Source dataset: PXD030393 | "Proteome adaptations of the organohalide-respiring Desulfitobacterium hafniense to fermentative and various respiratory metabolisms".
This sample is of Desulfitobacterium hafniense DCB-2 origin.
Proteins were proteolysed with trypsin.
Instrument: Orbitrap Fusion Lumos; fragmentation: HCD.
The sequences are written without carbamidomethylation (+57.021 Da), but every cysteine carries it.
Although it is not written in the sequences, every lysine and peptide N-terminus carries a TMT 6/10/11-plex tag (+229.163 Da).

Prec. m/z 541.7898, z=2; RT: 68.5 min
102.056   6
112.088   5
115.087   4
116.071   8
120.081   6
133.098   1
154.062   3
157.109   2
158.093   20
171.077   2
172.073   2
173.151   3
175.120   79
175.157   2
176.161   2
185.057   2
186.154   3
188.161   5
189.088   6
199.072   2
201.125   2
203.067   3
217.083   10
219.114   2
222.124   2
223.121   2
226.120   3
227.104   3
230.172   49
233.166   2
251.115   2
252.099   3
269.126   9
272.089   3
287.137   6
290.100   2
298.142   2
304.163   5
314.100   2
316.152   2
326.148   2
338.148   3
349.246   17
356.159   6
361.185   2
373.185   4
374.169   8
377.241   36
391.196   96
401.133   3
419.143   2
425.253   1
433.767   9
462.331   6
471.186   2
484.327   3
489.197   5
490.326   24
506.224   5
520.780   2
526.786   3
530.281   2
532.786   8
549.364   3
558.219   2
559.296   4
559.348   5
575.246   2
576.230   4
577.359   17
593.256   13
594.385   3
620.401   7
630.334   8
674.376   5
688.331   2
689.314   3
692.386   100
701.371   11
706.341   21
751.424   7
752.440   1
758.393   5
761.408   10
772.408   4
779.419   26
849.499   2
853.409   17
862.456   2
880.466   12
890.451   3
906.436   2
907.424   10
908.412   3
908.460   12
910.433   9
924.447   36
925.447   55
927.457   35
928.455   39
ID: FLSDSER, 0.99
Modified residues: only the fixed ones; Taxon: Desulfitobacterium hafniense; Observed mass: 1081.565 Da
Fragment ions:
m/z 692.39: b4+
m/z 391.20: y3+
m/z 175.12: y1+
m/z 230.17: tag ion
m/z 377.24: b1+
m/z 779.42: b5+
m/z 490.33: b2+
m/z 706.34: y6+
m/z 158.09: y1-NH3+
m/z 577.36: b3+
m/z 349.25: a1+
m/z 593.26: y5+
m/z 880.47: a6+
m/z 908.46: b6+
m/z 761.41: b5-H2O+
m/z 217.08: internal SE
m/z 532.79: precursor-H2O++
m/z 374.17: y3-NH3+
m/z 751.42: a5+
m/z 189.09: internal SE-CO
m/z 462.33: a2+
m/z 120.08: imm. F
m/z 287.14: y2-NH3+
m/z 102.06: imm. E
m/z 304.16: y2+
m/z 559.35: b3-H2O+
m/z 112.09: imm. R-NH3
m/z 506.22: y4+
m/z 489.20: y4-NH3+
m/z 674.38: b4-H2O+
m/z 576.23: y5-NH3+
m/z 373.19: y3-H2O+
m/z 203.07: internal SD
m/z 549.36: a3+
m/z 890.45: b6-H2O+
m/z 272.09: internal SDS-H2O
m/z 689.31: y6-NH3+
m/z 290.10: internal SDS
m/z 199.07: internal SE-H2O
m/z 316.15: internal LSD
m/z 157.11: y1-H2O+
m/z 298.14: internal LSD-H2O
m/z 419.14: internal SDSE
m/z 185.06: internal SD-H2O
m/z 575.25: y5-H2O+
m/z 201.13: internal LS
m/z 688.33: y6-H2O+